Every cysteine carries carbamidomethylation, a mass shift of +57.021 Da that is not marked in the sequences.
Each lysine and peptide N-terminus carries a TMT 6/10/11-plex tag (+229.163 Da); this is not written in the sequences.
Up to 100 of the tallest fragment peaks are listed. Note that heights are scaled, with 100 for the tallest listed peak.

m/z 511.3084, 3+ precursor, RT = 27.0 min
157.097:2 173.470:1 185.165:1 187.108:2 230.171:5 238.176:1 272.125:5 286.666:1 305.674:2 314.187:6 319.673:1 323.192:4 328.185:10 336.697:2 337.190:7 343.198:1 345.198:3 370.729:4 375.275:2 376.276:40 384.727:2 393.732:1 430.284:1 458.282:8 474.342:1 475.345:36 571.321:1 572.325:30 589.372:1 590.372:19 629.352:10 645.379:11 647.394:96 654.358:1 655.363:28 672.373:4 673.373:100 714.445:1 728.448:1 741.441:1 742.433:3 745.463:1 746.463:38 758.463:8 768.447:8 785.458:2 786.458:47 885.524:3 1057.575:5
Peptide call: DLNTLVGDVK (0.99)
Mods: only the fixed ones
Chemical formula: C62[13C]8H120N14[15N]2O21
Calculated mass: 1530.9023 Da
Error: +0.7 ppm
Explained intensity: 87%
Bond coverage: 9 of 9
Species: Chlamydomonas reinhardtii
Order not fixed by the main ion series: none
What each peak is: internal VG (157.097) | cleaved tag (230.171) | y2++ (238.176) | internal VGD (272.125) | b1 (345.198) | y1 (376.276) | b2 (458.282) | y2 (475.345) | b3 (572.325) | y3 (590.372) | a4 (645.379) | y4 (647.394) | b4-H2O (655.363) | b4 (673.373) | y5-H2O (728.448) | y5 (746.463) | a5 (758.463) | b5-H2O (768.447) | b5 (786.458) | b6 (885.524) | b8 (1057.575)

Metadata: The analysed material came from Chlamydomonas reinhardtii. Sample conditions: material: extracellular vesicles from culture medium. The proteins were cleaved with trypsin. Note that the data were acquired on Orbitrap Fusion with HCD fragmentation.